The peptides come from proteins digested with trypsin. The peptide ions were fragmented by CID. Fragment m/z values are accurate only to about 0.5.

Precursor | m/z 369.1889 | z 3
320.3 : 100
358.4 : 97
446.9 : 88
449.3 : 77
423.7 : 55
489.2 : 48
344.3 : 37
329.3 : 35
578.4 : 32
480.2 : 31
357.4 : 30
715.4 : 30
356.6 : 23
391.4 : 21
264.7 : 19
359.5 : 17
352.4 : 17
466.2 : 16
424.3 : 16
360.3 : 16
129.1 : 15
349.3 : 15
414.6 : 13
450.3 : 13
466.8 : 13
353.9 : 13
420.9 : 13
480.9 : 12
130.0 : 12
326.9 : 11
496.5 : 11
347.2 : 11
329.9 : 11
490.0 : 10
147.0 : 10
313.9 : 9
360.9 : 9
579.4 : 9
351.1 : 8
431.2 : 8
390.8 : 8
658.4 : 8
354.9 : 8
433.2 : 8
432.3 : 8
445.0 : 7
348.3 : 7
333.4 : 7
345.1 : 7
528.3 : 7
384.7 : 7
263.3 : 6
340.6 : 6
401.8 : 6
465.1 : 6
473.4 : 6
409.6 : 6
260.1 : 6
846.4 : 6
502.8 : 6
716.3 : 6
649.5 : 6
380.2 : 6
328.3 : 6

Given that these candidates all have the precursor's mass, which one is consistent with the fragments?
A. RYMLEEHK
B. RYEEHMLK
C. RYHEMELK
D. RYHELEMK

Choice B, RYEEHMLK.

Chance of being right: 99%
Assignments:
- 320.3: b_2
- 358.4: b_5^2
- 449.3: b_3
- 423.7: b_6^2
- 329.3: y_5^2
- 578.4: b_4
- 480.2: b_7^2
- 715.4: b_5
- 391.4: y_3
- 264.7: y_4^2
- 129.1: a_1 or y_1-H2O
- 349.3: b_5-H2O^2
- 450.3: b_3 iso1
- 579.4: b_4 iso1
- 431.2: b_3-H2O
- 528.3: y_4
- 384.7: y_6-H2O^2
- 846.4: b_6
- 716.3: b_5 iso1